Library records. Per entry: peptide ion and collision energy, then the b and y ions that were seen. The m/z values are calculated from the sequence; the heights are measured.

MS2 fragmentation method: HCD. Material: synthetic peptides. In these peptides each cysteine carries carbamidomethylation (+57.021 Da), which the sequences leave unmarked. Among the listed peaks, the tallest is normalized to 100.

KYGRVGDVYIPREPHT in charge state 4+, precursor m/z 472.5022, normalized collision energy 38
[
120.066 , 47 y(1)
202.124 , 2 b(5)^3
257.124 , 29 y(2)
338.179 , 3 y(8)^3
354.177 , 32 y(3)
368.690 , 18 y(6)^2
388.706 , 18 b(7)^2
425.233 , 5 y(7)^2
438.240 , 11 b(8)^2
468.930 , 2 b(12)^3
483.220 , 2 y(4)
505.288 , 1 b(4)
506.764 , 3 y(8)^2
511.944 , 3 b(13)^3
519.772 , 9 b(9)^2
532.615 , 9 y(14)^3
544.295 , 2 b(14)^3
556.298 , 3 y(9)^2
576.314 , 8 b(10)^2
586.969 , 11 y(15)^3
613.812 , 1 y(10)^2
624.840 , 6 b(11)^2
702.891 , 2 b(12)^2
736.374 , 100 y(6)
767.412 , 5 b(13)^2
776.405 , 9 b(7)
798.418 , 2 y(14)^2
815.939 , 5 b(14)^2
849.458 , 11 y(7)
875.473 , 6 b(8)
884.468 , 2 b(15)^2
1012.521 , 6 y(8)
1038.537 , 2 b(9)
]

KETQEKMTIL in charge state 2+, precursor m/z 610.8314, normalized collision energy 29
[
132.102 , 13 y(1)
245.186 , 55 y(2)
258.145 , 23 b(2)
346.234 , 6 y(3)
359.193 , 15 b(3)
372.698 , 5 b(6)^2
438.218 , 10 b(7)^2
477.274 , 5 y(4)
487.251 , 19 b(4)
488.742 , 60 b(8)^2
545.284 , 100 b(9)^2
605.369 , 15 y(5)
616.294 , 47 b(5)
734.412 , 13 y(6)
744.389 , 48 b(6)
862.470 , 6 y(7)
875.429 , 45 b(7)
963.518 , 40 y(8)
976.477 , 60 b(8)
1089.561 , 13 b(9)
1092.561 , 29 y(9)
]

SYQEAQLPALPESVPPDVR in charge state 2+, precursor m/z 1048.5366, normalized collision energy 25
[
175.119 , 2 y(1)
251.103 , 1 b(2)
274.187 , 15 y(2)
379.161 , 3 b(3)
486.267 , 2 y(4)
508.204 , 5 b(4)
579.241 , 10 b(5)
583.320 , 58 y(5)
682.388 , 2 y(6)
695.390 , 2 y(13)^2
707.299 , 12 b(6)
769.420 , 3 y(7)
820.384 , 40 b(7)
988.473 , 5 b(9)
995.516 , 43 y(9)
1101.557 , 17 b(10)
1108.600 , 5 y(10)
1179.637 , 2 y(11)
1276.690 , 100 y(12)
1389.774 , 15 y(13)
1513.753 , 6 b(14)
1517.832 , 6 y(14)
1588.869 , 3 y(15)
]

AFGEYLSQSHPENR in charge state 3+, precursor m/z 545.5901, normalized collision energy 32
[
175.119 , 6 y(1)
219.113 , 39 b(2)
258.132 , 1 y(4)^2
276.134 , 15 b(3)
289.162 , 20 y(2)
326.662 , 4 y(5)^2
370.178 , 4 y(6)^2
405.177 , 4 b(4)
418.204 , 5 y(3)
434.207 , 4 y(7)^2
477.723 , 52 y(8)^2
515.257 , 100 y(4)
534.265 , 39 y(9)^2
615.797 , 43 y(10)^2
652.316 , 22 y(5)
680.318 , 10 y(11)^2
681.324 , 2 b(6)
708.829 , 71 y(12)^2
739.348 , 28 y(6)
782.363 , 3 y(13)^2
867.407 , 13 y(7)
954.439 , 37 y(8)
1067.523 , 7 y(9)
1230.586 , 2 y(10)
]

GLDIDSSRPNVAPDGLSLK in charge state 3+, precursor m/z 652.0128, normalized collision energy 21
[
147.113 , 3 y(1)
171.113 , 19 b(2)
286.140 , 32 b(3)
365.211 , 13 y(7)^2
399.224 , 10 b(4)
400.729 , 3 y(8)^2
514.251 , 6 b(5)
517.334 , 2 y(5)
528.259 , 5 b(10)^2
555.811 , 6 y(11)^2
577.794 , 10 b(11)^2
601.283 , 3 b(6)
613.312 , 17 b(12)^2
633.862 , 3 y(12)^2
677.378 , 10 y(13)^2
720.894 , 27 y(14)^2
729.414 , 33 y(7)
778.407 , 100 y(15)^2
800.451 , 3 y(8)
834.949 , 35 y(16)^2
844.416 , 5 b(8)
892.463 , 63 y(17)^2
1055.512 , 2 b(10)
1110.615 , 2 y(11)
1225.617 , 3 b(12)
]

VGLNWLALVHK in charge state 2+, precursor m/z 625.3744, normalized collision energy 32
[
147.113 , 19 y(1)
157.097 , 18 b(2)
270.181 , 19 b(3)
284.172 , 97 y(2)
383.240 , 36 y(3)
384.224 , 20 b(4)
433.766 , 6 y(7)^2
490.787 , 18 y(8)^2
496.324 , 30 y(4)
547.329 , 9 y(9)^2
567.361 , 91 y(5)
570.303 , 10 b(5)
575.840 , 15 y(10)^2
680.445 , 100 y(6)
683.388 , 2 b(6)
754.425 , 4 b(7)
866.525 , 67 y(7)
867.509 , 30 b(8)
966.577 , 2 b(9)
980.568 , 52 y(8)
1093.652 , 5 y(9)
1103.636 , 2 b(10)
1150.673 , 17 y(10)
]